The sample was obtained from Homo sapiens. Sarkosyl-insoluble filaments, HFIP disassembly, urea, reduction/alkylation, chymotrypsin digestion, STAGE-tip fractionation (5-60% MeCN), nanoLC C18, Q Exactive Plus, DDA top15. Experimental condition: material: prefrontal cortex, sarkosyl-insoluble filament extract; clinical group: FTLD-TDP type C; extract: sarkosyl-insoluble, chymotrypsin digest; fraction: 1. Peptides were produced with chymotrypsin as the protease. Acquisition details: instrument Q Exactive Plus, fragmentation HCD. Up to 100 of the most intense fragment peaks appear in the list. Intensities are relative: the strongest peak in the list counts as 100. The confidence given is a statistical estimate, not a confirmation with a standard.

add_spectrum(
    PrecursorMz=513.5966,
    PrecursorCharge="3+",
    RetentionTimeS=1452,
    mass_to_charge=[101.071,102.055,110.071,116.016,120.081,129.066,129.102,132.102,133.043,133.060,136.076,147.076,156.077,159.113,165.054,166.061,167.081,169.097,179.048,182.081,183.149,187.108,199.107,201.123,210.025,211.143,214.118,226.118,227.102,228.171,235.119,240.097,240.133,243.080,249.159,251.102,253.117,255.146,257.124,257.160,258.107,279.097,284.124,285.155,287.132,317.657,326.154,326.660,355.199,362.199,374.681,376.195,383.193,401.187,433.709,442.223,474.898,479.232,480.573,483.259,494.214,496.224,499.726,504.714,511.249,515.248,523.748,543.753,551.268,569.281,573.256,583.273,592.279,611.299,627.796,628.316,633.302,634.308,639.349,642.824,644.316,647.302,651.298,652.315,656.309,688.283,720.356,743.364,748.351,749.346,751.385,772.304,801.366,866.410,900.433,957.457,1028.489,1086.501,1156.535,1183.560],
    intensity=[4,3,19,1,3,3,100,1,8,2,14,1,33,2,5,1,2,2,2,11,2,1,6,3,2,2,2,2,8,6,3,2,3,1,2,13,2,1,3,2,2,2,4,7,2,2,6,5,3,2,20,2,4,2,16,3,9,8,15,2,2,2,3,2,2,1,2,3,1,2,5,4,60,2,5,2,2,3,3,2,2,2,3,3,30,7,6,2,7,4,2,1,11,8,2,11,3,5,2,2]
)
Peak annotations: 156.08 (y1) | 257.12 (y2) | 129.07 (y2^2) | 573.26 (y4) | 287.13 (y4^2) | 688.28 (y5) | 801.37 (y6) | 401.19 (y6^2) | 900.43 (y7) | 957.46 (y8) | 479.23 (y8^2) | 1086.50 (y9) | 543.75 (y9^2) | 1183.56 (y10) | 592.28 (y10^2) | 627.80 (y11^2) | 656.31 (y12^2) | 720.36 (y13^2) | 480.57 (y13^3) | 228.17 (b2) | 639.35 (b7) | 583.27 (y10-H2O^2) | 647.30 (y12-H2O^2) | 211.14 (b2-NH3) | 226.12 (internal GAP) | 257.16 (internal KGA) | 284.12 (internal PEG) | 383.19 (internal PEGV) | 611.30 (internal PEGVID) | 102.06 (Imm-E) | 110.07 (Imm-H) | 133.04 (Imm-C(cam))
Matches: {"VKGAPEGVIDRC[Carbamidomethyl]TH": "almost certain"}
Elemental formula: C64H107N21O21S
Explained intensity: 44%
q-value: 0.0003
Taxon: Homo sapiens
Measured neutral mass: 1537.768 Da
Residues the ladder does not order: R11-C12